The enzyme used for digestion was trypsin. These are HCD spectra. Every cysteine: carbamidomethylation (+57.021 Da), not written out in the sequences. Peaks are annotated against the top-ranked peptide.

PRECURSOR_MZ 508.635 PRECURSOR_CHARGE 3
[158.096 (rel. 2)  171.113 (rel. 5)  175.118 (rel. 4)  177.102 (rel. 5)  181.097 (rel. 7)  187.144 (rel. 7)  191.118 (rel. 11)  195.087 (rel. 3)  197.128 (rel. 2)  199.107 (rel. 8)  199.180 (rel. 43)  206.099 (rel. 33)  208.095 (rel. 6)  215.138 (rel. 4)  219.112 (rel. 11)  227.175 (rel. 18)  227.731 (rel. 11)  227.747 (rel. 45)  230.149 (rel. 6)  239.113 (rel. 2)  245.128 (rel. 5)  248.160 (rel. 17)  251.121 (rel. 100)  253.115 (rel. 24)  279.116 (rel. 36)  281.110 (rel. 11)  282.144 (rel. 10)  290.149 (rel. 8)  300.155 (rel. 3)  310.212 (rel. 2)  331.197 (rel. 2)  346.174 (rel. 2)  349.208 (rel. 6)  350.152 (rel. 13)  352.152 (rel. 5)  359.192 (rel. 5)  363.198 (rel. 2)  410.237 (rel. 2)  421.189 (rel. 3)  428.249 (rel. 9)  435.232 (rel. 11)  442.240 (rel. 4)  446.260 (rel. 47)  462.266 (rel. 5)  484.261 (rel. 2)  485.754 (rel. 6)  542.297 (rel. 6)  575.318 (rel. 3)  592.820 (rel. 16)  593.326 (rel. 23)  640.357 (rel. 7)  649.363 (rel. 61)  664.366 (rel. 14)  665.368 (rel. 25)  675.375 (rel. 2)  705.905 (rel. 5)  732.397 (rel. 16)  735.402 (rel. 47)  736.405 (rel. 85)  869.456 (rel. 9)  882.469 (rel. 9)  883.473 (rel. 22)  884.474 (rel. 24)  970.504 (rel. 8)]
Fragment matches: 175.118 [y1] | 199.180 [a2] | 227.175 [b2] | 346.174 [y3-NH3] | 363.198 [y3] | 435.232 [y8^2] | 462.266 [y4] | 485.754 [y9^2] | 542.297 [y10^2] | 592.820 [y11^2] | 640.357 [y12-H2O^2] | 649.363 [y12^2] | 675.375 [y6] | 705.905 [y13^2] | 732.397 [y7] | 869.456 [y8] | 970.504 [y9]
Suggested sequence: LILTLTHGNVVSTR
Estimated probability: 0.99
Mods: none; Formula: C67H118N20O20; Calculated mass: 1522.8831 Da; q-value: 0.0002; Residues the ladder does not order: N9-V10, S12-T13
Probable second peptide in the scan: MFAAFPTTK/2 at m/z 507.26, with 248.160 [y2] | 279.116 [b2] | 349.208 [y3] | 350.152 [b3] | 421.189 [b4] | 446.260 [y4] | 593.326 [y5] | 664.366 [y6] | 735.402 [y7] | 882.469 [y8]